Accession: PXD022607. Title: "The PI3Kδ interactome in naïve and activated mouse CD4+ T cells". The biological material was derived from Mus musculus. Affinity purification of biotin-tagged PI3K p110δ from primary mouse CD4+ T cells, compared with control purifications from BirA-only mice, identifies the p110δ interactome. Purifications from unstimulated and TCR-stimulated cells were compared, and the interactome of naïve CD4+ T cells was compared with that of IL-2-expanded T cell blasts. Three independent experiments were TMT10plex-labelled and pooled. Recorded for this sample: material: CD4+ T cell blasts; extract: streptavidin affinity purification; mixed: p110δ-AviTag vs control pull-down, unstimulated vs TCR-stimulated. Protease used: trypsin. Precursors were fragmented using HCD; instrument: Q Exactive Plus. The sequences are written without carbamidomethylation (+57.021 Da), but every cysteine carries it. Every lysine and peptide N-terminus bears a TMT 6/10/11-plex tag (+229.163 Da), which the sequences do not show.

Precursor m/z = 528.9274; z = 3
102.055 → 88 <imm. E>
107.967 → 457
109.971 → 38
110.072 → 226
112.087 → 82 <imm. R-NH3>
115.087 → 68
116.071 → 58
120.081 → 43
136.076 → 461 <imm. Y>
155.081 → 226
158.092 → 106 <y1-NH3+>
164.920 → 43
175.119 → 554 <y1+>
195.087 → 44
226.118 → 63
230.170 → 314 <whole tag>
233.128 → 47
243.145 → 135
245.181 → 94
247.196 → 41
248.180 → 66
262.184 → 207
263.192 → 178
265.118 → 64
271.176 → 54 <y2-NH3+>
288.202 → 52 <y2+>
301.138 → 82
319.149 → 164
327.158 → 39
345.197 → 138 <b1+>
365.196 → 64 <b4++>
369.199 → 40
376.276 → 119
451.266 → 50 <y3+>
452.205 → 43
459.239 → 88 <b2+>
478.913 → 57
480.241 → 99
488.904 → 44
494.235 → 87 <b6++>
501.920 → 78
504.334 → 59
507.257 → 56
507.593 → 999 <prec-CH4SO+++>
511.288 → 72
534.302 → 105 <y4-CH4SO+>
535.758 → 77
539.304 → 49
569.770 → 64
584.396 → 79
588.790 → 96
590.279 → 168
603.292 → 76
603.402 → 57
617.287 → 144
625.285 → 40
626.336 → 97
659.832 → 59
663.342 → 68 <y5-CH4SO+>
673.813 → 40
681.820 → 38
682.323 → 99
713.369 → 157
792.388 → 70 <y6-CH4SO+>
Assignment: DNNREEM[Oxidation]YIR [0.90]
Formula: C62[13C]4H106N19[15N]O23S; Error: +2.4 ppm; Matched intensity: 43%; Backbone bonds with an ion: 7 of 9; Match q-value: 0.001; Protein: Dedicator of cytokinesis protein 2 (Dock2, Q8C3J5); Protein's organism: Mus musculus